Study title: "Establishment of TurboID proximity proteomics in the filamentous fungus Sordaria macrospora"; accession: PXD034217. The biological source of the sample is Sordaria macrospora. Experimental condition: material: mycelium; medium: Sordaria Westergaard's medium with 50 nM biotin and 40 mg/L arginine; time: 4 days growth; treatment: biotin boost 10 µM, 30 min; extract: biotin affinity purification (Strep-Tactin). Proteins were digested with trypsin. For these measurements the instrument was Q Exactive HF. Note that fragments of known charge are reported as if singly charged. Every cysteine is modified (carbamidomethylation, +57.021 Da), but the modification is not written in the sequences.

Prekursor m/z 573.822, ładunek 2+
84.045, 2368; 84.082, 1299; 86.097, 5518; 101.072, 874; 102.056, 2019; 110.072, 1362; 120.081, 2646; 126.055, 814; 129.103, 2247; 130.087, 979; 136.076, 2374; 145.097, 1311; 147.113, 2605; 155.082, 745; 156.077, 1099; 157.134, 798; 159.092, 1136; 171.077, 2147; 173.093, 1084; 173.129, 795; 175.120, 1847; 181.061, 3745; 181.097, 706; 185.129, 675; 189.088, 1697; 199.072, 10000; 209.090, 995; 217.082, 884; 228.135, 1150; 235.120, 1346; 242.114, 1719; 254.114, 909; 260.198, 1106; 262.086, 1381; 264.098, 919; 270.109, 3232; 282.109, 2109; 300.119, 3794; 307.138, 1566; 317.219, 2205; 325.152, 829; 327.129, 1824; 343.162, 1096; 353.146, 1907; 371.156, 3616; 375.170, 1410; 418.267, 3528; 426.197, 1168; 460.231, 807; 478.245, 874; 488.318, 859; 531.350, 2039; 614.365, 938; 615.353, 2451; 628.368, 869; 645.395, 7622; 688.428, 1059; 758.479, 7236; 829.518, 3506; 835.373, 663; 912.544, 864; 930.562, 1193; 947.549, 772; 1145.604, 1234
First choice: ESTALNLTGLK
Posterior probability: 99%
Molecular formula: C49H87N13O18
Intensity explained: 58%
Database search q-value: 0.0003
From protein: phosphoserine transaminase (SMACR_04494, A0A8S9A163)
Protein's organism: Sordaria macrospora
Observed mass: 1145.629 Da
Fragment matches:
mz,ion
199.072,b2-H2O
645.395,y6
758.479,y7
86.097,imm. L/I
300.119,b3-H2O
371.156,b4-H2O
418.267,y4
829.518,y8
147.113,y1
84.045,imm. E-H2O
129.103,y1-H2O
317.219,y3
531.350,y5
102.056,a1
189.088,a2
145.097,internal TA-CO
84.082,imm. K-NH3
930.562,y9
228.135,internal LN
260.198,y2
173.093,internal TA
130.087,y1-NH3
217.082,b2
628.368,y6-NH3
157.134,internal AL-CO
155.082,internal TA-H2O
185.129,internal AL